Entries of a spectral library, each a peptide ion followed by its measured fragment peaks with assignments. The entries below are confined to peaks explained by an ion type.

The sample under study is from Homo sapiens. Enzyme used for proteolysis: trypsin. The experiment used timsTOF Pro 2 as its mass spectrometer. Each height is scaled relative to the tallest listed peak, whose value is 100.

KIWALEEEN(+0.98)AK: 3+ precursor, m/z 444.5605
(242.184,8) "b(2)"
(333.173,23) "y(3)"
(428.269,37) "b(3)"
(499.303,58) "b(4)"
(573.245,18) "y(5)-H2O"
(591.251,47) "y(5)"
(595.364,12) "b(5)-NH3"
(602.286,10) "y(10)++"
(612.388,71) "b(5)"
(702.296,23) "y(6)-H2O"
(720.300,100) "y(6)"
(741.424,13) "b(6)"
Probability: 85%